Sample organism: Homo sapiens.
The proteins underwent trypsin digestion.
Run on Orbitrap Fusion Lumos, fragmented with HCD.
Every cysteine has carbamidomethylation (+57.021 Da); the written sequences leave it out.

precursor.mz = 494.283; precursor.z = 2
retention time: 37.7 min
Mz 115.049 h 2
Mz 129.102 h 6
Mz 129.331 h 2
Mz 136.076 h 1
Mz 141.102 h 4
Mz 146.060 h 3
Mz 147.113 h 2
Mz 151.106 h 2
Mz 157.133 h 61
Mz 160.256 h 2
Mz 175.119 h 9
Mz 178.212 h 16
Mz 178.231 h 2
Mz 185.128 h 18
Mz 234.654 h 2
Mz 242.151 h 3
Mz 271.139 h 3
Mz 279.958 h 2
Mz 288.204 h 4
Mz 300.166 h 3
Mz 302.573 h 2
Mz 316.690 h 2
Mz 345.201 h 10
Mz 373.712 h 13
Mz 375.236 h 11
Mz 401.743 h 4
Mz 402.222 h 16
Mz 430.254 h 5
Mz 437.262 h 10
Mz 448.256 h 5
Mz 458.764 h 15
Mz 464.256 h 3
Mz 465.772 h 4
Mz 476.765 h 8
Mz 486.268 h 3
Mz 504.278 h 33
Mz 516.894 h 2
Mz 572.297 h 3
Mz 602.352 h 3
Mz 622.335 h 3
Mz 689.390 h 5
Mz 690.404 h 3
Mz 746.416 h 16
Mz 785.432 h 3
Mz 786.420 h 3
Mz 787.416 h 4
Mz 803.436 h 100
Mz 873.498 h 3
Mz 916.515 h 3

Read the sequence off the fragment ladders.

Given a precursor m/z of 494.283 and a charge of 2+, the neutral mass equals 986.551 Da.

Beginning at water plus a proton (19.018), read the y ions from the C-terminus:
y1 175.119: +156.101 = R
y2 288.204: +113.085 = L/I
y3 375.236: +87.032 = S
y4 504.278: +129.042 = E
y 746.416: +242.138 = possibly E + L/I, or K + N (order not shown)
y 803.436: +57.020 = G
y 916.515: +113.079 = L/I
Intact peptide (MH+) less the final y ion: 71.04 = A

For the b series, read from the N-terminus and start from a proton (1.007):
b2 185.128: +184.121 = possibly A + L/I (order not shown)
b3 242.151: +57.023 = G

Reading, N- to C-terminus: ALG{242.138}ESLR (unresolved stretches are given as masses). Mass does not tell L from I, so L stands for either.

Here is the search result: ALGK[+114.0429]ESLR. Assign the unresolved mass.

K[+114.0429] accounts for the 242.138 gap (calc. 242.138).
Whole peptide: calculated 986.551 Da, measured 986.551.

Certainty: 99%
Assignments:
- y1, 175.119
- y2, 288.204
- y3, 375.236
- y4, 504.278
- y5, 746.416
- y5²⁺, 373.712
- y6, 803.436
- y6²⁺, 402.222
- y7, 916.515
- y7²⁺, 458.764
- b2, 185.128
- b3, 242.151
- y4-H2O, 486.268
- y6-H2O, 785.432
- y6-NH3, 786.420
- a2, 157.133
- GK[+114.0429] internal, 300.166